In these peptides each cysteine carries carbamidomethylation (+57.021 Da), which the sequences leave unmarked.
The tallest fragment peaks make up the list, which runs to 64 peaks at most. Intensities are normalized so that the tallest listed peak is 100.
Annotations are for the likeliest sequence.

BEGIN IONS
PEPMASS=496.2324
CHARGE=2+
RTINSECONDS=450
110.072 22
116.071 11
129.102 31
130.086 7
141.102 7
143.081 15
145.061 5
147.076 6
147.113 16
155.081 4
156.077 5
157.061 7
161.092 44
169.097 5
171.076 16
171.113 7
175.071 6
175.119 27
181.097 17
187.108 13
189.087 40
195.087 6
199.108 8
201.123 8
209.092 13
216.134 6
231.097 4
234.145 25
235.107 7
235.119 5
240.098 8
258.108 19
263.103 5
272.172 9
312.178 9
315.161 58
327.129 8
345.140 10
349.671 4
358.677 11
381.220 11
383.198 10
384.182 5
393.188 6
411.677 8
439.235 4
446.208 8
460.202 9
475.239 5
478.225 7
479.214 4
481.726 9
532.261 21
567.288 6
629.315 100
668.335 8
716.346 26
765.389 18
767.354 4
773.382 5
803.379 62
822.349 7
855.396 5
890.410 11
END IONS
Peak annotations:
| m/z | ion |
|---|---|
| 175.119 | y1 +R |
| 312.178 | y2 +H |
| 475.239 | y3 +Y |
| 532.261 | y4 +G |
| 629.315 | y5 +P |
| 315.161 | y5++ |
| 716.346 | y6 +S |
| 358.677 | y6++ |
| 803.379 | y7 +S |
| 890.410 | y8 +S |
| 189.087 | b2 +TS |
| 460.202 | b5 +SSP |
| 349.671 | y6-H2O++ |
| 393.188 | y7-H2O++ |
| 171.076 | b2-H2O |
| 258.108 | b3-H2O |
| 345.140 | b4-H2O |
| 161.092 | a2 |
| 147.076 | int. SS-CO |
| 155.081 | int. PG |
| 157.061 | int. SS-H2O |
| 175.071 | int. SS |
| 110.072 | immonium H |
Match: TSSSPGYHR, probability 99%
Molecular formula: C41H62N14O15
Mass error: -1.7 ppm
Explained intensity: 59%
Bond coverage: 8 of 8
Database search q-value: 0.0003
Source protein: WD40/YVTN repeat-like-containing domain (A0A0F7SN23)
Taxon: Phaffia rhodozyma
Observed mass: 990.450 Da
Order not fixed by the main ion series: none

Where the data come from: This one is from Phaffia rhodozyma. Recorded for this sample: strain: CBS 6938; material: cells; time: 12 h culture; extract: K-ε-GG ubiquitin remnant peptide enrichment. The proteins were cleaved with trypsin. Setup: Q Exactive HF-X, HCD.